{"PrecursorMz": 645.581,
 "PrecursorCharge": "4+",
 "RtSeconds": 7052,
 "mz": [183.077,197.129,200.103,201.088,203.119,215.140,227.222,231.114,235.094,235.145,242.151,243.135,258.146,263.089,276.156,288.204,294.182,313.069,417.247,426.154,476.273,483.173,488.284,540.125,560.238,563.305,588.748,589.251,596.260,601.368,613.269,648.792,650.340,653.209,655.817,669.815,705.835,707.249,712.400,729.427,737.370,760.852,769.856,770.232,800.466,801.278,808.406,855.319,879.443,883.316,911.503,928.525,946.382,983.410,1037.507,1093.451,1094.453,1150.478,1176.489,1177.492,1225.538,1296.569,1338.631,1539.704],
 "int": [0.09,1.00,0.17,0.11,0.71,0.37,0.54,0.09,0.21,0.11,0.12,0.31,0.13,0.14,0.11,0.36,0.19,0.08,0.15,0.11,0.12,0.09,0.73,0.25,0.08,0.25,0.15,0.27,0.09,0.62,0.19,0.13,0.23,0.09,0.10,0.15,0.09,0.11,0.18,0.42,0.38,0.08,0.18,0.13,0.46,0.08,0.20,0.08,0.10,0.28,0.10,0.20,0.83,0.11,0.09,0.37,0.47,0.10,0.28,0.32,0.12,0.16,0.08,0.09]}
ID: LEGDSTELHDQIAELQAQIAELR, confident
PTMs: none | Elemental formula: C109H179N31O41 | Calculated monoisotopic mass: 2578.2875 Da | Explained intensity: 32% | Bonds covered: 11 of 22 | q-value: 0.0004 | Source protein: Myosin-9a isoform X1 (myh9a, A0A8M2BD16) | Location: 1057-1079 | Neutral mass: 2578.295 Da | Order not shown by the fragments: L1-E2, G3-Q11, A13-E14, L22-R23
Peak identities:
215.140  a(2)
243.135  b(2)
288.204  y(2)
417.247  y(3)
488.284  y(4)
601.368  y(5)
613.269  b(11)^2
669.815  b(12)^2
712.400  y(6)-17
729.427  y(6)
760.852  b(14)-18^2
769.856  b(14)^2
800.466  y(7)
911.503  y(8)-17
928.525  y(8)
1037.507  b(19)-18^2
1225.538  b(11)
1338.631  b(12)

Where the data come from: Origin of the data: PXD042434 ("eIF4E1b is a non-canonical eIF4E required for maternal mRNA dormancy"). The sample derives from Danio rerio. Enzymatic digestion was performed using trypsin. Frag. method: HCD.